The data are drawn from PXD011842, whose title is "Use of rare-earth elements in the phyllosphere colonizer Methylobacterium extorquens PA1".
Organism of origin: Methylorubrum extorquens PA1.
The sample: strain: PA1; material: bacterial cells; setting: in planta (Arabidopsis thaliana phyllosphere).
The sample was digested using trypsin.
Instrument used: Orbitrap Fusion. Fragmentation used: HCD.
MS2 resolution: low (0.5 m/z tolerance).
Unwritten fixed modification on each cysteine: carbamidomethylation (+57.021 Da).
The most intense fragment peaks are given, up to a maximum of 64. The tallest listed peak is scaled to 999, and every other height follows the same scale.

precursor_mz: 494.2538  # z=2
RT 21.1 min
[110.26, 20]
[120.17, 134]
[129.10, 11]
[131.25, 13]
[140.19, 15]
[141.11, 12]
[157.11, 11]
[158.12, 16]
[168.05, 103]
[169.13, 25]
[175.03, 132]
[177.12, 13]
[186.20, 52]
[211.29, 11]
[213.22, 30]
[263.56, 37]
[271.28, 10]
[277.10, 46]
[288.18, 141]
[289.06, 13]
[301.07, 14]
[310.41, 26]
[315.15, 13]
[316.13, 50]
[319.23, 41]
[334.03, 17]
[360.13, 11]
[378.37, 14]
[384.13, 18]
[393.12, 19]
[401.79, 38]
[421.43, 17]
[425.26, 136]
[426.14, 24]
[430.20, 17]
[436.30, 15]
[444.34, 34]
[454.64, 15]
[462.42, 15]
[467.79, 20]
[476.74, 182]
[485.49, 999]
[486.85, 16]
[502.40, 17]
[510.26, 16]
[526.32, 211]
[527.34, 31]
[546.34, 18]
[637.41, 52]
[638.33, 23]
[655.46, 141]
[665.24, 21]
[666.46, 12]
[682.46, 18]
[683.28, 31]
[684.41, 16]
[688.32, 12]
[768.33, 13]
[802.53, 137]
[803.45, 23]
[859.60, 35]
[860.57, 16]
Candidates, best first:
1. QGFETHLR - firm
Modified residues: none; Molecular formula: C43H66N14O13; Monoisotopic mass: 986.4934 Da; Mass error: -0.3 ppm; Cleavages seen: 7 of 7; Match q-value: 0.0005; Protein's organism: Methylorubrum extorquens; Measured neutral mass: 986.493 Da; Order not shown by the fragments: none
Fragment matches: 110.26 is H immonium, 120.17 is F immonium, 168.05 is b(2)-H2O, 175.03 is y(1), 186.20 is b(2), 288.18 is y(2), 316.13 is b(3)-NH3, 401.79 is y(6)^2, 425.26 is y(3), 426.14 is y(3) M+1, 444.34 is b(4)-H2O, 485.49 is precursor-H2O^2, 526.32 is y(4), 527.34 is y(4) M+1, 637.41 is y(5)-H2O, 655.46 is y(5), 683.28 is b(6)-NH3, 684.41 is b(6)-NH3 M+1, 802.53 is y(6), 803.45 is y(6) M+1, 859.60 is y(7), 860.57 is y(7) M+1